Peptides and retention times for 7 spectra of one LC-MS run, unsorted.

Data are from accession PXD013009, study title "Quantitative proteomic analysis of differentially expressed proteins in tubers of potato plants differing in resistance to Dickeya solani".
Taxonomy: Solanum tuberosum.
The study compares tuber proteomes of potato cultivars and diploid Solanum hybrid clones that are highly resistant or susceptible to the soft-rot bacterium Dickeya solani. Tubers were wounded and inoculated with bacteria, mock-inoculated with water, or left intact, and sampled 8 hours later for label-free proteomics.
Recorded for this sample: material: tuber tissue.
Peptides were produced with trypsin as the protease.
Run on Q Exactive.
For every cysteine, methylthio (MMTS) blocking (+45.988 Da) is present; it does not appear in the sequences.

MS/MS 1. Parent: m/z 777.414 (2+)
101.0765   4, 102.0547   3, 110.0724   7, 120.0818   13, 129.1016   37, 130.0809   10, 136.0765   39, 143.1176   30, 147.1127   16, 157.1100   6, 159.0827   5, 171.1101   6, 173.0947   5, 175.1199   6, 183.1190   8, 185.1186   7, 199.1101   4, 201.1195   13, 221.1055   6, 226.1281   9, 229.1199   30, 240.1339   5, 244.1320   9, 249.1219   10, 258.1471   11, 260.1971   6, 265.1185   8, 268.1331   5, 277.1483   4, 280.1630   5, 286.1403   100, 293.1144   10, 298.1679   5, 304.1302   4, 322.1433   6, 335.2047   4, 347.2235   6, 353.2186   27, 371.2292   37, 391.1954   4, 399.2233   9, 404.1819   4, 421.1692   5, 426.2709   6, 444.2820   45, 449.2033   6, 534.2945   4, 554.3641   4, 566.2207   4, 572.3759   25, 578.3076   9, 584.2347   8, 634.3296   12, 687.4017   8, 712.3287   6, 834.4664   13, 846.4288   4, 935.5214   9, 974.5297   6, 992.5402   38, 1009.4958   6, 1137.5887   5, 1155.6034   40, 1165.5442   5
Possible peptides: {"LDGIYGTFDKPSLK": "99%"}
Fragment assignments: y1 147.1127, y2 260.1971, y3 347.2235, y4 444.2820, y5 572.3759, y6 687.4017, y7 834.4664, y8 935.5214, y9 992.5402, y10 1155.6034, y10^2 578.3076, b2 229.1199, b3 286.1403, b4 399.2233, y1-H2O 129.1016, y4-H2O 426.2709, y5-H2O 554.3641, y9-H2O 974.5297, y10-H2O 1137.5887, b3-H2O 268.1331, a2 201.1195, a3 258.1471, a4 371.2292, int. TF 249.1219, int. FDK 391.1954, int. GTFD 421.1692, int. DGIY 449.2033, imm. F 120.0818, imm. Y 136.0765
Elution time: 72.3 minutes

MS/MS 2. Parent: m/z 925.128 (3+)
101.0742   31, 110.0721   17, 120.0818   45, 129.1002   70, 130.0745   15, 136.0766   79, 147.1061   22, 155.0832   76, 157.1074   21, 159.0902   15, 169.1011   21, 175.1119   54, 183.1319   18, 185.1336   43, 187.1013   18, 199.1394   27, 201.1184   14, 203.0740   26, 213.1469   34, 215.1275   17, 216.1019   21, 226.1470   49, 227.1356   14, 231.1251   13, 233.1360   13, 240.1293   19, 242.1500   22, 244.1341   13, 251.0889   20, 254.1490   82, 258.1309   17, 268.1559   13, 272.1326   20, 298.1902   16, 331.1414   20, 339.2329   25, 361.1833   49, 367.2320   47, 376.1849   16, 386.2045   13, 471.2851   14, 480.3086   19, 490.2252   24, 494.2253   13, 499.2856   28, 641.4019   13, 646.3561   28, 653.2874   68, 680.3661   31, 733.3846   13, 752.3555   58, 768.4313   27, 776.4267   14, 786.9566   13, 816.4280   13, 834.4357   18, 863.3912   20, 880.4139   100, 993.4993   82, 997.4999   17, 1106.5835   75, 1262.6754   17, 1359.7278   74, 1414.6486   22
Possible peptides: {"KEQIFSTYSDSQPGVLIQVYEGER": "99%"}
Fragment assignments: y3 361.1833, y4 490.2252, y5 653.2874, y6 752.3555, y7 880.4139, y8 993.4993, y9 1106.5835, y11 1262.6754, y12 1359.7278, y12^2 680.3661, b3 386.2045, b4 499.2856, b5 646.3561, b6 733.3846, b7 834.4357, b8 997.4999, b12 1414.6486, y1-H2O 157.1074, y7-NH3 863.3912, b7-H2O 816.4280, int. PG 155.0832, int. QI 242.1500, int. PGV 254.1490, int. PGVL 367.2320, imm. F 120.0818, imm. Y 136.0766
Elution time: 98.8 minutes

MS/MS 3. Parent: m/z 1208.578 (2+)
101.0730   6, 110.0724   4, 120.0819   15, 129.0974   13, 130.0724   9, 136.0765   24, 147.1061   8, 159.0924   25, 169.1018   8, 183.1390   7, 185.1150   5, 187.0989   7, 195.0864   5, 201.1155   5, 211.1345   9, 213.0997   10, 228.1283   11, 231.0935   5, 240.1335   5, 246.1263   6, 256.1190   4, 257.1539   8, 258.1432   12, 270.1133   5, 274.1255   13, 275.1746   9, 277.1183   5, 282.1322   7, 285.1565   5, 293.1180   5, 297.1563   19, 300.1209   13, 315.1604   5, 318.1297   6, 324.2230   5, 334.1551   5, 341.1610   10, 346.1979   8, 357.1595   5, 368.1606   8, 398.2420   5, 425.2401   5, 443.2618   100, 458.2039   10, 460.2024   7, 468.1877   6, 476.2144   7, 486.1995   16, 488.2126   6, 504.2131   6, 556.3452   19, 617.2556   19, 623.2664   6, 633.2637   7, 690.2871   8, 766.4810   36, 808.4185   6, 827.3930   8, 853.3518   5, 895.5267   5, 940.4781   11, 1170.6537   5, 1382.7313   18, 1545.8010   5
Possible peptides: {"ETSWFGYYPDGAFEPILPAQK": "99%"}
Fragment assignments: y2 275.1746, y4 443.2618, y5 556.3452, y7 766.4810, y8 895.5267, y11 1170.6537, y13 1382.7313, y14 1545.8010, b3 318.1297, b4 504.2131, y2-NH3 258.1432, b3-H2O 300.1209, b4-H2O 486.1995, b5-H2O 633.2637, b6-H2O 690.2871, b7-H2O 853.3518, a4 476.2144, int. FE 277.1183, int. PAQ 297.1563, int. WF 334.1551, int. FGY 368.1606, int. PDGAF 488.2126, int. PDGAFE 617.2556, imm. F 120.0819, imm. Y 136.0765, imm. W 159.0924
Elution time: 125.1 minutes

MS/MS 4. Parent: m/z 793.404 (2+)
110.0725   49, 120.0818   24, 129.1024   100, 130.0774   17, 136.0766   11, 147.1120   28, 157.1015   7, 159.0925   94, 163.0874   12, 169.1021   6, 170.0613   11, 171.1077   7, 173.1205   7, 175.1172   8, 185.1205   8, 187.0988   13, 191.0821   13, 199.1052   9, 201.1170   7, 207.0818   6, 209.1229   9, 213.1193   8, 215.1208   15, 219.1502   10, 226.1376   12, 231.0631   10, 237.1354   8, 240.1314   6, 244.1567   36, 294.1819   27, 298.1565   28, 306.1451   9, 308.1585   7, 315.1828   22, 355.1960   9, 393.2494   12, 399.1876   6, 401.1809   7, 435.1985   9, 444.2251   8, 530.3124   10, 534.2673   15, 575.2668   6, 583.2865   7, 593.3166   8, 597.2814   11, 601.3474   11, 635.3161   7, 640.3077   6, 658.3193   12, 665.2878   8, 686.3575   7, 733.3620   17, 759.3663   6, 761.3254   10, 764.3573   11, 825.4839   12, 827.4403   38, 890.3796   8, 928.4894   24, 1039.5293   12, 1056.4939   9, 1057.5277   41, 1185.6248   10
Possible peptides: {"VDWKETPEAHVFK": "99%"}
Fragment assignments: y1 147.1120, y2 294.1819, y3 393.2494, y4 530.3124, y5 601.3474, y7 827.4403, y8 928.4894, y9 1057.5277, y10 1185.6248, y10^2 593.3166, y11^2 686.3575, b3 401.1809, b5 658.3193, b6 759.3663, b9 1056.4939, b10^2 597.2814, y1-H2O 129.1024, y9-H2O 1039.5293, b5-H2O 640.3077, int. HV 237.1354, int. WK 315.1828, int. TPEA 399.1876, int. PEAH 435.1985, int. WKE 444.2251, int. PEAHV 534.2673, imm. H 110.0725, imm. F 120.0818, imm. W 159.0925
Elution time: 58.6 minutes

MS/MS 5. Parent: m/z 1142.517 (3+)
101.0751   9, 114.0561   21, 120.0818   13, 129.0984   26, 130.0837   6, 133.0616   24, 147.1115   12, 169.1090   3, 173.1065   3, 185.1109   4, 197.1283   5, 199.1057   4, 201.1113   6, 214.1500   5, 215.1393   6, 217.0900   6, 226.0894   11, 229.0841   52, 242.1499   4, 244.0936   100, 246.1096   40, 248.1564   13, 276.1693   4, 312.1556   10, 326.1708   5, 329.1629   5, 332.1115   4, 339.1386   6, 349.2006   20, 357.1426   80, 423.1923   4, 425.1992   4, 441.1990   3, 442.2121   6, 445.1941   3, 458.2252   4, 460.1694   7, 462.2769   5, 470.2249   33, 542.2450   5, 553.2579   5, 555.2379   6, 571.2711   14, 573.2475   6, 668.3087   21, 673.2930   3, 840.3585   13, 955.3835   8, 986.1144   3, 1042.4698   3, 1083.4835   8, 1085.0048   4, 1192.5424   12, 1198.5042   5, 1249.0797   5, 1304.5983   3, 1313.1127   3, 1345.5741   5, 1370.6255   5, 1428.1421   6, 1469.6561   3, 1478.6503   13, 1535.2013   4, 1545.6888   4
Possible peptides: {"[+42.0106]-ADQLTDDQISEFKEAFSLFDKDGDGCITTK": "99%"}
Fragment assignments: y1 147.1115, y2 248.1564, y6 668.3087, y8 840.3585, y9 955.3835, y10 1083.4835, y10^2 542.2450, y11 1198.5042, y12 1345.5741, y12^2 673.2930, y14 1545.6888, y21^2 1192.5424, y22^2 1249.0797, y23^2 1313.1127, y24^2 1370.6255, y25^2 1428.1421, y26^2 1478.6503, y27^2 1535.2013, b1 114.0561, b2 229.0841, b3 357.1426, b4 470.2249, b5 571.2711, b9 1042.4698, y1-NH3 130.0837, y23-NH3^2 1304.5983, y26-H2O^2 1469.6561, b5-H2O 553.2579, int. LT-H2O 197.1283, int. LT 215.1393, int. QL 242.1499, int. DQ 244.0936, int. FK 276.1693, int. LTDD 445.1941, int. DQLT 458.2252, int. TDDQ 460.1694, imm. F 120.0818
Elution time: 142.7 minutes

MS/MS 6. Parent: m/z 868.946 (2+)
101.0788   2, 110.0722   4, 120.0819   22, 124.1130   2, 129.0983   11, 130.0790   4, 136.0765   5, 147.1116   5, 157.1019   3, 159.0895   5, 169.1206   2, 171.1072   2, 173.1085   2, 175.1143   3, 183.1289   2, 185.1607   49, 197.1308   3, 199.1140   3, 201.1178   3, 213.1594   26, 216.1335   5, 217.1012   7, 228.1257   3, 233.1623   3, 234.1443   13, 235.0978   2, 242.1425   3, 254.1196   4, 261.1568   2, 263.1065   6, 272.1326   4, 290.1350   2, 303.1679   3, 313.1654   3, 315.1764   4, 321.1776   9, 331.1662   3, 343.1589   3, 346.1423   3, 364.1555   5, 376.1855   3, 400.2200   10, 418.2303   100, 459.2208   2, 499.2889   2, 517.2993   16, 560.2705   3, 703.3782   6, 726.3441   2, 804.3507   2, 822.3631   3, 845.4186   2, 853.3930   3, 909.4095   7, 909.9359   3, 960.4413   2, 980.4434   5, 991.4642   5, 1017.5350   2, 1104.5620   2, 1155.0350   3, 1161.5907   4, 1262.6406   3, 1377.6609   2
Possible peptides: {"VIFDTGSSNLWVPSSK": "99%"}
Fragment assignments: y1 147.1116, y2 234.1443, y3 321.1776, y4 418.2303, y5 517.2993, y6 703.3782, y9 1017.5350, y10 1104.5620, y11 1161.5907, y12 1262.6406, y13 1377.6609, b2 213.1594, y2-H2O 216.1335, y3-H2O 303.1679, y4-H2O 400.2200, y5-H2O 499.2889, int. IFD 376.1855, imm. F 120.0819, imm. W 159.0895
Elution time: 94.7 minutes

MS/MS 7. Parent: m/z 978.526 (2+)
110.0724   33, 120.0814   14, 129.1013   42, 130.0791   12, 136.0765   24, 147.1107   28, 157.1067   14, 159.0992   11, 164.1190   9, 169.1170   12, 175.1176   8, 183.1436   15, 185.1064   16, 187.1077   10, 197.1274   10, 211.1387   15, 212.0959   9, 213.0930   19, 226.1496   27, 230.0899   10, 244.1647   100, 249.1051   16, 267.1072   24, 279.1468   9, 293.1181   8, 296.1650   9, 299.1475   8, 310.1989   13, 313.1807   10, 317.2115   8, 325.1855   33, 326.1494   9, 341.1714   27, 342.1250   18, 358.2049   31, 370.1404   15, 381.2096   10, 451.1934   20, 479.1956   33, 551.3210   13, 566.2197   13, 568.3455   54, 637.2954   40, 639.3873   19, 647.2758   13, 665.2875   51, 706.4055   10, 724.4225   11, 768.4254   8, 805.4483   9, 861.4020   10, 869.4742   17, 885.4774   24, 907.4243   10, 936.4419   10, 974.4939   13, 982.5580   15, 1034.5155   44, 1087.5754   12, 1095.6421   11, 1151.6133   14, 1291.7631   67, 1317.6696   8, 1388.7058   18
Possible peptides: {"VSPDEHPVLLTEAPLNPK": "99%"}
Fragment assignments: y1 147.1107, y2 244.1647, y3 358.2049, y5 568.3455, y6 639.3873, y7 768.4254, y8 869.4742, y9 982.5580, y10 1095.6421, y12 1291.7631, y16^2 885.4774, b2 187.1077, b6 665.2875, b8 861.4020, b9 974.4939, b10 1087.5754, b12 1317.6696, b13 1388.7058, y1-H2O 129.1013, y5-NH3 551.3210, y13-NH3^2 706.4055, b6-H2O 647.2758, a6 637.2954, int. PV 197.1274, int. EH 267.1072, int. PLN 325.1855, imm. H 110.0724
Elution time: 73.8 minutes